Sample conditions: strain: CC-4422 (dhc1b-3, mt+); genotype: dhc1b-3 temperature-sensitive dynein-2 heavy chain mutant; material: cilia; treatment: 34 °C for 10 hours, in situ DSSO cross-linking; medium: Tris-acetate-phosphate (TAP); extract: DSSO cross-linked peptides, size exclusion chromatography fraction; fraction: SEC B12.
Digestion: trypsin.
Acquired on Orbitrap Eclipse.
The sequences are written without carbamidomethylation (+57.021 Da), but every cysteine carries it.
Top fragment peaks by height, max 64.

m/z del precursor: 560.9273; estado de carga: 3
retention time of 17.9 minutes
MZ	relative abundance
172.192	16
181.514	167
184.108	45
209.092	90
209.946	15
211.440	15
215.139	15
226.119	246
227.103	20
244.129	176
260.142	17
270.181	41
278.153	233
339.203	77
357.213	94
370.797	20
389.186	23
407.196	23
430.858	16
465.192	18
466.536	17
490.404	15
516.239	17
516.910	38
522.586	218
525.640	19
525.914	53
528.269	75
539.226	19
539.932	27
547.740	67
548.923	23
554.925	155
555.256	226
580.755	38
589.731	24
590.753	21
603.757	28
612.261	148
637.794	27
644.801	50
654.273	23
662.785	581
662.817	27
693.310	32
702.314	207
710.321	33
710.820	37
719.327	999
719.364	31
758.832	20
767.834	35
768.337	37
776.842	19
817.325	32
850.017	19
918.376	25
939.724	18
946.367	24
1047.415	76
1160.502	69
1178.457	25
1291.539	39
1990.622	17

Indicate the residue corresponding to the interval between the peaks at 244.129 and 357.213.
Gap 113.084: leucine or isoleucine (L/I), residue mass 113.084.

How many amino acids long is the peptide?
13 residues.

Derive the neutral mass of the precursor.
The m/z less the proton mass (1.00728), all multiplied by 3, is 1679.760 Da.

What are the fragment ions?
y_2 at 278.153, y_3 at 407.196, y_8++ at 547.740, y_9++ at 612.261, y_10++ at 662.785, y_11++ at 719.327, y_12+++ at 522.586, b_2 at 244.129, b_3 at 357.213, b_10++ at 637.794, b_11++ at 702.314, b_12++ at 767.834, y_2-H2O at 260.142, y_3-H2O at 389.186, y_8-NH3++ at 539.226, y_10-NH3++ at 654.273, y_11-H2O++ at 710.321, y_11-NH3++ at 710.820, b_2-H2O at 226.119, b_2-NH3 at 227.103, b_3-H2O at 339.203, b_11-H2O++ at 693.310, b_12-H2O++ at 758.832, precursor-H2O+++ at 554.925, precursor-NH3+++ at 555.256, LT internal at 215.139, b_12++ isotope at 768.337

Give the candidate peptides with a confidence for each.
DKLTEQCRNEEMK (very strong)